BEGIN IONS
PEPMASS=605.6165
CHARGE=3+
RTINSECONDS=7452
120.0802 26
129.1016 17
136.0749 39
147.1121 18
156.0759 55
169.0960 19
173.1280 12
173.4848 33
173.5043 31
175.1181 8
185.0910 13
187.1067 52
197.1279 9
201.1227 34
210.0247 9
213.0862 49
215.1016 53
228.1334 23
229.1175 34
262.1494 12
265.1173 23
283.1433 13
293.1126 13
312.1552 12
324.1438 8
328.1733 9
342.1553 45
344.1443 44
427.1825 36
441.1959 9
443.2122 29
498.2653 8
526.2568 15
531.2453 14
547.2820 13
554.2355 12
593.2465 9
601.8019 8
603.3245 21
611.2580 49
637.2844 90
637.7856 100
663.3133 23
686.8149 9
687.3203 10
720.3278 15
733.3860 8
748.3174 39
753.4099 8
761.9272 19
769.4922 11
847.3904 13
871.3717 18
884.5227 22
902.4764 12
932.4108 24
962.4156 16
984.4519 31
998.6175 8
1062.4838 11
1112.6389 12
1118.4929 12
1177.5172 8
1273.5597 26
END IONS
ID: VDIDVPDVDVHGPDWH
Probability: 0.99
Modifications: none | Molecular formula: C81H115N21O27 | Error: +0.3 ppm | Bonds covered: 11 of 15 | Protein match: AHNAK nucleoprotein (Ahnak, E9Q616) | Specificity: one end was not made by the enzyme | Order not fixed by the main ion series: V1-D2, I3-D4, P6-D7, P13-D14
Annotation:
y1	156.0759
a2	187.1067
b2	215.1016
int(DVP)	312.1552
y2-H2O	324.1438
y2	342.1553
int(DID)	344.1443
int(DVPD)	427.1825
b4	443.2122
y9 2+	531.2453
y4	554.2355
y5-H2O	593.2465
y5	611.2580
y11 2+	637.2844
y11 2+ isotope	637.7856
int(PDVDVH)	663.3133
y12 2+	686.8149
y12 2+ isotope	687.3203
y6	748.3174
y7	847.3904
y8	962.4156
y11	1273.5597

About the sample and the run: The sample was taken from Mus musculus. Cleaved with trypsin. Tandem mass spectra were obtained on Orbitrap Fusion Lumos by means of HCD fragmentation.